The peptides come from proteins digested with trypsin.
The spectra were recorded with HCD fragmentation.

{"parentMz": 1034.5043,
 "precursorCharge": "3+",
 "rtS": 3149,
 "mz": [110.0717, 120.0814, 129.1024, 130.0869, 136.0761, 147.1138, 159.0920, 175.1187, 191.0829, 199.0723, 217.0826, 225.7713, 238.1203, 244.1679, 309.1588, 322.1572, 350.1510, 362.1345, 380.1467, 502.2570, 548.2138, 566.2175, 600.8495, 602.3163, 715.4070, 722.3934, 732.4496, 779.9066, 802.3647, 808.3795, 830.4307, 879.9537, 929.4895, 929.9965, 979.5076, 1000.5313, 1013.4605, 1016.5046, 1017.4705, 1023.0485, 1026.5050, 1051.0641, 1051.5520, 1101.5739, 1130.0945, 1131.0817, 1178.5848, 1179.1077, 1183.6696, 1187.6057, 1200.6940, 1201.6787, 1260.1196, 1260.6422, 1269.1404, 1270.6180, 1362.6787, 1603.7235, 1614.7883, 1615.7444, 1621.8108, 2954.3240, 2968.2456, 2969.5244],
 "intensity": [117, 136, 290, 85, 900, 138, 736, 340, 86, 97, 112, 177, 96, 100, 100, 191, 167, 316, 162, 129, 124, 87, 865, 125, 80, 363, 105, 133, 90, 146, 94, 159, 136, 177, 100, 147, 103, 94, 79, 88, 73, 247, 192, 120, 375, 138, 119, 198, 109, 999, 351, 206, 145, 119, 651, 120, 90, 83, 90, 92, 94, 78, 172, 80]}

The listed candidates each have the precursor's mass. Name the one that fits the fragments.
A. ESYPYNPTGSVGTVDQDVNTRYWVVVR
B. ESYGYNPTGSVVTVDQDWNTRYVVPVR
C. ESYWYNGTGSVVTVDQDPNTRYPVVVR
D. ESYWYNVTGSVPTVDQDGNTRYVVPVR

C, that is, ESYWYNGTGSVVTVDQDPNTRYPVVVR. Matches among the b and y ions: 3 for A, 4 for B, 14 for C and 6 for D.

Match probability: 99%
Peak assignments: Y immonium (136.0761), W immonium (159.0920), y1 (175.1187), b2-H2O (199.0723), b2 (217.0826), int(YW-CO) (322.1572), int(YW) (350.1510), b3-H2O (362.1345), b3 (380.1467), b4-H2O (548.2138), b4 (566.2175), y10++ (600.8495), y6-NH3 (715.4070), y12++ (722.3934), y6 (732.4496), y13++ (779.9066), y15++ (879.9537), y16++ (929.4895), y16++ isotope (929.9965), y19++ (1051.0641), y20++ (1101.5739), y21++ (1130.0945), y22-NH3++ (1178.5848), y10-NH3 (1183.6696), y10 (1200.6940), y23-NH3++ (1260.1196)